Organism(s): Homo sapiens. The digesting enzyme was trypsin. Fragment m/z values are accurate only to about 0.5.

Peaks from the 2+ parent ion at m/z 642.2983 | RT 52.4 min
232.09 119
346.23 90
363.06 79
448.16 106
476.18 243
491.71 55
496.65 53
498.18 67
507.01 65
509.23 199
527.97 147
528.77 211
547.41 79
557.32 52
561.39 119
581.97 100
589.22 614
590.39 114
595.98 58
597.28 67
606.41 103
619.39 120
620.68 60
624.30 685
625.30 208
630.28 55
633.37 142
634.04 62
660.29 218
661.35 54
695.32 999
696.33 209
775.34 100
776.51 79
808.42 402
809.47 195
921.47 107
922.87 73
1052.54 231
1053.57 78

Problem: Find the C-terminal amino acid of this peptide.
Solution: R, arginine.

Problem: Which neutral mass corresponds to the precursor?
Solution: Computed: 1282.582 Da. Method: (m/z − 1.00728) × 2.

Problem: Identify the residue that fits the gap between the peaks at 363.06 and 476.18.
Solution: The observed gap, 113.12, agrees with the residue mass of leucine or isoleucine (L/I), 113.08.

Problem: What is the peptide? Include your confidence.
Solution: AC(cam)MLLADYNGR [0.99]

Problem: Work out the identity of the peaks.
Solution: 232.09 is b2 or y2, 346.23 is y3, 363.06 is b3, 448.16 is a4, 476.18 is b4, 509.23 is y4, 589.22 is b5, 590.39 is b5 M+1, 624.30 is y5, 625.30 is y5 M+1, 633.37 is precursor-H2O++, 660.29 is b6, 661.35 is b6 M+1, 695.32 is y6, 696.33 is y6 M+1, 775.34 is b7, 808.42 is y7, 809.47 is y7 M+1, 921.47 is y8, 1052.54 is y9, 1053.57 is y9 M+1

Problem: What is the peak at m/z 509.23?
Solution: Ion: y4. m/z: 509.23. Corresponds to the last 4 residues (YNGR), charge 1+.

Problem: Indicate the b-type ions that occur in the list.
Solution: b3, b4, b5, b6 and b7.